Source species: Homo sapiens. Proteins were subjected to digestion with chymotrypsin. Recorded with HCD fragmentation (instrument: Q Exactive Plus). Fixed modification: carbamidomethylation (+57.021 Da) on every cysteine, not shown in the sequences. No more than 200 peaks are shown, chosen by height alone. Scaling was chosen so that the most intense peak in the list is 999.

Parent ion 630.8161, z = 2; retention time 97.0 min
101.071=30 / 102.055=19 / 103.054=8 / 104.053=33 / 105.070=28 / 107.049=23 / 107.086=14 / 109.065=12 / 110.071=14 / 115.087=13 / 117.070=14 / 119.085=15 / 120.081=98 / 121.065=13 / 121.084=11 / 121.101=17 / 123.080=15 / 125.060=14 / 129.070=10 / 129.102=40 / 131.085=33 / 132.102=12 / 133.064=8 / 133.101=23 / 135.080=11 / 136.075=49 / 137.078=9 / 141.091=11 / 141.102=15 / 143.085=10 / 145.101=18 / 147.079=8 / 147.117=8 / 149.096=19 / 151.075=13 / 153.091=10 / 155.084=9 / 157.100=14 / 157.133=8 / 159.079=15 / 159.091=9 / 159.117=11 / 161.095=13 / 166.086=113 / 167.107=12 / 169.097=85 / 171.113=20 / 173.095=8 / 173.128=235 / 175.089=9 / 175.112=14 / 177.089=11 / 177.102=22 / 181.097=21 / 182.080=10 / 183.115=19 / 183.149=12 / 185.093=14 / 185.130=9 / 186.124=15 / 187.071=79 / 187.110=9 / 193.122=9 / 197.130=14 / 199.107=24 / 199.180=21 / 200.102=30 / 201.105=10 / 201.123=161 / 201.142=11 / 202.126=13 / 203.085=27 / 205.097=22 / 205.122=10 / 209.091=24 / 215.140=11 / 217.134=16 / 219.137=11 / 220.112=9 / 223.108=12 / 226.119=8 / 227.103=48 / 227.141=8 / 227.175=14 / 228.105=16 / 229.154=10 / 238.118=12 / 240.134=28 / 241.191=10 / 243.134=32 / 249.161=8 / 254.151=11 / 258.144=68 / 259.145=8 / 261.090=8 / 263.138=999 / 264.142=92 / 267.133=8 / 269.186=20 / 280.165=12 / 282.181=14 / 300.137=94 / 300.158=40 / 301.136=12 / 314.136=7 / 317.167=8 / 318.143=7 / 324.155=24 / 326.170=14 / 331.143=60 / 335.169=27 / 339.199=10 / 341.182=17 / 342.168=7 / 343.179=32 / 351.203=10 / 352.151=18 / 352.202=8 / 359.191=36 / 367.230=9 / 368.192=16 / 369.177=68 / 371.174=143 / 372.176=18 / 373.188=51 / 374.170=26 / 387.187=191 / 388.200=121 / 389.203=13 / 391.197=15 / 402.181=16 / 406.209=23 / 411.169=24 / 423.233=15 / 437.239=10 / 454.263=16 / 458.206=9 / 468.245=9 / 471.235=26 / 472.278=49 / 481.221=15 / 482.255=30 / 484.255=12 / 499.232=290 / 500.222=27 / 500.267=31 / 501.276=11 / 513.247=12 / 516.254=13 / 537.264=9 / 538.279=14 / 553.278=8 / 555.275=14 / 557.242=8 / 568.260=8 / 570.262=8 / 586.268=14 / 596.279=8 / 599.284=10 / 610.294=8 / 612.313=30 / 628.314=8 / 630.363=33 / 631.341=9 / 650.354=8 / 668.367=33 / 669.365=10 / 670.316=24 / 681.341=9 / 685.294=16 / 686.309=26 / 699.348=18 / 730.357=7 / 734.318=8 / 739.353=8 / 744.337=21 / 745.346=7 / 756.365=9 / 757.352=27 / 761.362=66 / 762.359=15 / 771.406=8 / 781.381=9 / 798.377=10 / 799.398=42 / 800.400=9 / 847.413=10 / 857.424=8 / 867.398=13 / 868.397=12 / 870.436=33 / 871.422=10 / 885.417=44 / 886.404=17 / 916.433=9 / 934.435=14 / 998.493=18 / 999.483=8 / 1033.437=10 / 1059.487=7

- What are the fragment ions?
  166.086 y1 +F
263.138 y2 +P
391.197 y3 +Q
761.362 y7
201.123 b2 +SL
258.144 b3 +G
387.187 b4 +E
500.267 b5 +I
668.367 b7 +PA
799.398 b8 +M
870.436 b9 +A
998.493 b10 +Q
373.188 y3-H2O
374.170 y3-NH3
744.337 y7-NH3
857.424 y8-NH3
183.115 b2-H2O
240.134 b3-H2O
369.177 b4-H2O
482.255 b5-H2O
650.354 b7-H2O
173.128 a2
359.191 a4
472.278 a5
771.406 a8
141.102 internal PA-CO
169.097 internal PA
171.113 internal LG
175.089 internal AM-CO
187.071 internal GE
200.102 internal AQ
203.085 internal AM
215.140 internal EI-CO
226.119 internal QP
243.134 internal EI
282.181 internal IPA
300.137 internal PAM
300.158 internal LGE
331.143 internal MAQ
371.174 internal PAMA
402.181 internal AMAQ
499.232 internal PAMAQ
101.071 imm(Q)
102.055 imm(E)
104.053 imm(M)
120.081 imm(F)
121.084 imm(F) M+1
201.105 internal AQ M+1
202.126 b2 M+1
259.145 b3 M+1
264.142 y2 M+1
372.176 internal PAMA M+1
669.365 b7 M+1
745.346 y7-NH3 M+1
762.359 y7 M+1
800.400 b8 M+1

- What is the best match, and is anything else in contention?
  SLGEIPAMAQPF 0.99

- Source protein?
  Glycogenin-1 (GYG1, P46976), residues 304 to 315.

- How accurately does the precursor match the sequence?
  Taking 630.8183 as the calculated m/z, the error equals -3.5 ppm.

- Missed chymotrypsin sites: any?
  The number of missed sites is 1: after L2.